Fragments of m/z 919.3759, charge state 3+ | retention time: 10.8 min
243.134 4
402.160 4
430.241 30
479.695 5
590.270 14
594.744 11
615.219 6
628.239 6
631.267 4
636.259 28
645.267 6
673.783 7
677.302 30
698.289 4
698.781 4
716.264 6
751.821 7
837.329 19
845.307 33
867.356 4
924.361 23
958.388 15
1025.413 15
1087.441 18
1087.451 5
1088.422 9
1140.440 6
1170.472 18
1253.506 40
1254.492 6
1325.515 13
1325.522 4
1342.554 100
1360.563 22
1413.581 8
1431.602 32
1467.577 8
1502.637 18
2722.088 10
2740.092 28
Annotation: internal EL 243.134, internal ANDT 402.160, y4 430.241, y5 590.270, b5 615.219, y6 677.302, y13 2+ 698.781, b6 716.264, y7 837.329, b7 845.307, y8 924.361, b8 958.388, y9 1025.413, b9 1087.441, y10 1140.440, b10-H2O 1170.472, y11 1254.492, y12 1325.522, b12-H2O 1342.554, b12 1360.563, b13-H2O 1413.581, b13 1431.602, y14 1467.577, b14 1502.637
Sequences that fit: {"M(ox)QD(-h2o)NQTELETTAAANDTSC(cam)SC(cam)PSAR": "60%", "M(ox)QDNQT(-h2o)ELETTAAANDTSC(cam)SC(cam)PSAR": "20%", "M(ox)QDNQTE(-h2o)LETTAAANDTSC(cam)SC(cam)PSAR": "5%"}
Too few site-determining ions to place the modification firmly.
Organism: Akkermansia muciniphila
Precursor neutral mass: 2755.106 Da

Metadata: Origin (species): Akkermansia muciniphila ATCC BAA-835. Experimental condition: strain: ATCC BAA-835; treatment: monoculture; medium: BHI base medium; material: cell pellet; time: 24 h. The protease used was trypsin. MS/MS acquired on timsTOF Pro.